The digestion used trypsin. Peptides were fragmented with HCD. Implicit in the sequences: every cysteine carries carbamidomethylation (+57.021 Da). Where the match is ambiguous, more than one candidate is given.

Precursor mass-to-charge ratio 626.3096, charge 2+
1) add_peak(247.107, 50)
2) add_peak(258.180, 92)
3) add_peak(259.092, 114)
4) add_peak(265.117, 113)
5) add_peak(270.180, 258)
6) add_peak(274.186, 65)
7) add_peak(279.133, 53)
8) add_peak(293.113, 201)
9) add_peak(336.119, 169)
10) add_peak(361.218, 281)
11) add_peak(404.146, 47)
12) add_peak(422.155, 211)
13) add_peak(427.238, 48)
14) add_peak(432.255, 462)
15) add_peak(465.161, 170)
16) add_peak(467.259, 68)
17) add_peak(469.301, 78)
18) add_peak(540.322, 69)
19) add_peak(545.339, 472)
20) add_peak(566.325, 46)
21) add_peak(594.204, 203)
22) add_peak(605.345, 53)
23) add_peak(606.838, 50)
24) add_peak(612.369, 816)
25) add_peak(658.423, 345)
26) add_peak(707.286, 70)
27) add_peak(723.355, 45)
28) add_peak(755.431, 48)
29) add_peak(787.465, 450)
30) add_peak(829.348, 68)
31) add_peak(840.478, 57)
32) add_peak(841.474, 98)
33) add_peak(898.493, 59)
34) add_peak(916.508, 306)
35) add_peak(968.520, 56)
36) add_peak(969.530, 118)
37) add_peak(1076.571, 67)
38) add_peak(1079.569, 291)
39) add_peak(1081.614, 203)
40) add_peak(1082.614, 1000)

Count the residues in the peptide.
Residues: 10.

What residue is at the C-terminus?
Arginine, i.e. R.

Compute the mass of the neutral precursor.
Computed: 1250.605 Da. Method: (m/z − 1.00728) × 2.

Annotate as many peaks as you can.
259.092 = internal-EE; 265.117 = internal-YE-CO; 274.186 = y(2); 293.113 = internal-YE; 336.119 = b(2); 361.218 = y(3); 404.146 = internal-YEE-H2O; 422.155 = internal-YEE; 432.255 = y(4); 465.161 = b(3); 545.339 = y(5); 594.204 = b(4); 658.423 = y(6); 707.286 = b(5); 787.465 = y(7); 898.493 = y(8)-H2O; 916.508 = y(8); 1079.569 = y(9)

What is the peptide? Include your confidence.
(+43.01)-EYEELLASVR 0.99

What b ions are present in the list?
b2, b3, b4 and b5.

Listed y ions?
y2, y3, y4, y5, y6, y7, y8 and y9.

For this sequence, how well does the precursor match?
The calculated m/z comes out at 626.3144, for an error of -7.7 ppm.